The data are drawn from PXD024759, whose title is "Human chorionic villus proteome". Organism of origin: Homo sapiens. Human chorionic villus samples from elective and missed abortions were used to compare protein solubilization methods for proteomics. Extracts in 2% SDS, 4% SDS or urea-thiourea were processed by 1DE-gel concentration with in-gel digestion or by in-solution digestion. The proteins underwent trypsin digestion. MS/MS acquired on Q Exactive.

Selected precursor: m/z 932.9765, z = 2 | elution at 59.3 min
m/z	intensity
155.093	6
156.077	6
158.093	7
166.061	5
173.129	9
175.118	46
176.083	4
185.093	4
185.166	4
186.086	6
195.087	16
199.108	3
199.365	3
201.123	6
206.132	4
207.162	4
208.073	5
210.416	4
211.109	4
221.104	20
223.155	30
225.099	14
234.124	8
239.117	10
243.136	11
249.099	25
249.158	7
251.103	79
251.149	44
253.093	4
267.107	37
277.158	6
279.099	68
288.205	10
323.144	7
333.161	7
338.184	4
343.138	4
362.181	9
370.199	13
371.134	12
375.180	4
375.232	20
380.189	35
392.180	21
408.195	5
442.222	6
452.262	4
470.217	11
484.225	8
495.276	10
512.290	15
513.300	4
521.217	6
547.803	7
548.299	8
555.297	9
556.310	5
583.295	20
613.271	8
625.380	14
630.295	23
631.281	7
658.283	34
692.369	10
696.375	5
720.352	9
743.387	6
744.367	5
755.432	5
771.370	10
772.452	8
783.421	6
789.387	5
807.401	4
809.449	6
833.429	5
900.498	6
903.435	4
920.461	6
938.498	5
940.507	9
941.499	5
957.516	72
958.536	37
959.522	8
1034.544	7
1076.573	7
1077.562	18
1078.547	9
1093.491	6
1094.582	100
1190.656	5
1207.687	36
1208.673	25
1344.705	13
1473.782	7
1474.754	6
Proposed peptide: DYIEHLHGQFLHSLR
Certainty: 0.99
Alternatives: -
Mods: none
Elemental formula: C85H125N25O23
Monoisotopic mass: 1863.9380 Da
Precursor mass error: +0.2 ppm
Bond coverage: 13 of 14
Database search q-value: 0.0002
From protein: 11-beta-hydroxysteroid dehydrogenase type 2 (HSD11B2, P80365)
Taxon: Homo sapiens
Precursor neutral mass: 1863.938 Da
Peak annotations: 175.118 is y1, 288.205 is y2, 375.232 is y3, 512.290 is y4, 625.380 is y5, 772.452 is y6, 900.498 is y7, 957.516 is y8, 1094.582 is y9, 547.803 is y9++, 1207.687 is y10, 1344.705 is y11, 1473.782 is y12, 279.099 is b2, 392.180 is b3, 521.217 is b4, 658.283 is b5, 771.370 is b6, 1093.491 is b9, 789.387 is b13++, 158.093 is y1-NH3, 495.276 is y4-NH3, 755.432 is y6-NH3, 940.507 is y8-NH3, 1076.573 is y9-H2O, 1077.562 is y9-NH3, 1190.656 is y10-NH3, 251.103 is a2, 173.129 is internal SL-CO, 186.086 is internal GQ, 195.087 is internal HG, 201.123 is internal SL, 223.155 is internal HL-CO, 225.099 is internal HS, 243.136 is internal IE, 249.099 is internal EH-H2O, 251.149 is internal HL, 267.107 is internal EH, 323.144 is internal HGQ, 338.184 is internal LHS, 362.181 is internal IEH-H2O, 380.189 is internal IEH, 470.217 is internal HGQF